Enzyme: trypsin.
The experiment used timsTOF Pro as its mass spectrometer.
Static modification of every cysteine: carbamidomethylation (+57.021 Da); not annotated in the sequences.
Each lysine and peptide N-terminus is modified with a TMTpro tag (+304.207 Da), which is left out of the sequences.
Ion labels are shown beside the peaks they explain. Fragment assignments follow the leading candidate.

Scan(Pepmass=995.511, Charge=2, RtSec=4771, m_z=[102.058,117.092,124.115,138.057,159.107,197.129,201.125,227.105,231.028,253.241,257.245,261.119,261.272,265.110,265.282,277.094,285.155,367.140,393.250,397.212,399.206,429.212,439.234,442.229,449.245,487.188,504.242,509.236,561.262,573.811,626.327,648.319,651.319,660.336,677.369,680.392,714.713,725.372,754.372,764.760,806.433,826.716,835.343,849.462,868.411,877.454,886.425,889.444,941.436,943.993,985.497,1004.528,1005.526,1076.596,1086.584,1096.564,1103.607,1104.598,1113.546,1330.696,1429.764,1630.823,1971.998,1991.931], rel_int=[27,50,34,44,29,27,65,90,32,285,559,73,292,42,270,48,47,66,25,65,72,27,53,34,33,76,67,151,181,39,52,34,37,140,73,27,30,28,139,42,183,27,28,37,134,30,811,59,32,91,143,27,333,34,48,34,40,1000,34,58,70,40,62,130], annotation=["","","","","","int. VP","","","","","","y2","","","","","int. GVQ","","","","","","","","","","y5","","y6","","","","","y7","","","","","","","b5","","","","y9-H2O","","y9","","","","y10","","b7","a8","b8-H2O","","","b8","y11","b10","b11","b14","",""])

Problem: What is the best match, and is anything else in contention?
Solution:
  ASSQQAQVPEVGSGVQN, 99%

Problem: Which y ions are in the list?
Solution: y2, y5, y6, y7, y9, y10 and y11.

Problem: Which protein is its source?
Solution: Probable hydrolase PNKD isoform X2 (LOC100751315, A0A9J7JAJ1), residues 126 to 142; it is shared, with other genes numbering 1.

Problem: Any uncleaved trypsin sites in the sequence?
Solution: No, none.